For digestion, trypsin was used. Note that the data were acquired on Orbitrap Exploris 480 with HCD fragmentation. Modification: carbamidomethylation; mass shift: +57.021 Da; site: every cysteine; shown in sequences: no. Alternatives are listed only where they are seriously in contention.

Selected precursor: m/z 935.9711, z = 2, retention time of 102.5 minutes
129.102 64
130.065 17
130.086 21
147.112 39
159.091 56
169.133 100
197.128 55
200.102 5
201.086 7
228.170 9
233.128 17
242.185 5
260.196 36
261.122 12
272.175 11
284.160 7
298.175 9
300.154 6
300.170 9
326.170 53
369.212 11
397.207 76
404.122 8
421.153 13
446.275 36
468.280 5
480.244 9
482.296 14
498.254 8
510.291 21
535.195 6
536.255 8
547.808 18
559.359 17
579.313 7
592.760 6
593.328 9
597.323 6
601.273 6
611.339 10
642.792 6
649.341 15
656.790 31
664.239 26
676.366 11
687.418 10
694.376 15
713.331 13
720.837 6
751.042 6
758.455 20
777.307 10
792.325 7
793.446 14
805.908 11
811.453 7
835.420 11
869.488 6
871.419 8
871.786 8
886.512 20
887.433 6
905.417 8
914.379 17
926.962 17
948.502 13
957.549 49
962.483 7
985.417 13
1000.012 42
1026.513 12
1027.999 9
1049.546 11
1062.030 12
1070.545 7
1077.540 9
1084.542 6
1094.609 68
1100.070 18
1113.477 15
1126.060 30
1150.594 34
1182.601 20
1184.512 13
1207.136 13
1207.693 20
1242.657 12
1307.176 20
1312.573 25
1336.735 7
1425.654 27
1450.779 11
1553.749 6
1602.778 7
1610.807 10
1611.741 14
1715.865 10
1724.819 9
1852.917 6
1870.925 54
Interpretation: PYCNEIHAQAQLWLK
Est. probability: 99%
Alternative assignments: none
PTMs: only the fixed ones | Calculated monoisotopic mass: 1869.9196 Da | Precursor error: +4.3 ppm | Matched intensity: 50% | Cleavages seen: 14 of 14
Peak annotations:
y9 1094.609
y1-H2O 129.102
immonium W 159.091
parent 1870.925
y8 957.549
y1 147.112
y2 260.196
y3 446.275
b11++ 656.790
b12 1425.654
b5 664.239
b11 1312.573
y1-NH3 130.086
y7 886.512
y10 1207.693
y6 758.455
y9++ 547.808
a2 233.128
b7 914.379
y4 559.359
parent-H2O++ 926.962
b9 1113.477
b13 1611.741
b12++ 713.331
b8 985.417
b3 421.153
b10 1184.512
b2 261.122
y13++ 805.908
int(LW-CO) 272.175
y12 1450.779
y5 687.418
y13 1610.807
b14 1724.819
int(LW) 300.170
int(CNE) 404.122
y11 1336.735
y7-NH3 869.488
b4 535.195
y14++ 887.433
b10++ 592.760
int(AQ) 200.102
y2-H2O 242.185